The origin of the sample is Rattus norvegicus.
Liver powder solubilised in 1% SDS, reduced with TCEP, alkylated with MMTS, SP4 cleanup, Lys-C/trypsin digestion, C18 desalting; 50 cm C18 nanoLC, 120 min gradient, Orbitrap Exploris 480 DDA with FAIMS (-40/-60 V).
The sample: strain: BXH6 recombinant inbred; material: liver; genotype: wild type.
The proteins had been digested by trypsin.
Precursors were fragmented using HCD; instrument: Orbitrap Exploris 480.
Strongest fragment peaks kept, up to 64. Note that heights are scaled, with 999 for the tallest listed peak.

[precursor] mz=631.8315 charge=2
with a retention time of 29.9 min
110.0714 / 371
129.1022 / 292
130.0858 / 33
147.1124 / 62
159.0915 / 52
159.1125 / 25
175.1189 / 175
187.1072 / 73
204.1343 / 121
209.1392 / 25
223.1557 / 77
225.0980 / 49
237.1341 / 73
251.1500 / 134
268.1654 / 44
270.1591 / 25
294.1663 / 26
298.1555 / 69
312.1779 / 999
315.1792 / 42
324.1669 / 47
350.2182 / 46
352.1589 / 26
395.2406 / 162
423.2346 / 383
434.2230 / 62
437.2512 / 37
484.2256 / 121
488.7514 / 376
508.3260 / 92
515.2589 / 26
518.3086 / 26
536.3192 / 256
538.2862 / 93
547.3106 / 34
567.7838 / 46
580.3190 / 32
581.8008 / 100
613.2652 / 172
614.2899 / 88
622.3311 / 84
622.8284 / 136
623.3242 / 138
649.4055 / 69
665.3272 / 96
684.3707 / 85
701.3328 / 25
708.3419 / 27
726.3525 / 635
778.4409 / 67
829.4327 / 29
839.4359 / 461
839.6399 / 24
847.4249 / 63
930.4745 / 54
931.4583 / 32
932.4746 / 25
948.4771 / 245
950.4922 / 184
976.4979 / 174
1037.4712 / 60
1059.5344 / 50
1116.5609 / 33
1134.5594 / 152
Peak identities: 110.0714 imm. H | 129.1022 y1-H2O | 948.4771 y8 | 1134.5594 y9 | 623.3242 precursor-NH3++ | 622.8284 precursor-H2O++ | 204.1343 y2 | 684.3707 y6 | 187.1072 y2-NH3 | 298.1555 b2-NH3 | 847.4249 y7 | 147.1124 y1 | 434.2230 y4 | 930.4745 b7 | 159.0915 imm. W | 1059.5344 b8 | 567.7838 y9++ | 315.1792 b2 | 547.3106 y5 | 130.0858 y1-NH3 | 1116.5609 b9 | 931.4583 y8-NH3 | 829.4327 b6 | 515.2589 internal TYHL
Top hit: KWTYHLTEGK
Estimated confidence: 99%
Source protein: Apolipoprotein M (Apom, P14630); Protein positions: 99-108; Protein's organism: Rattus norvegicus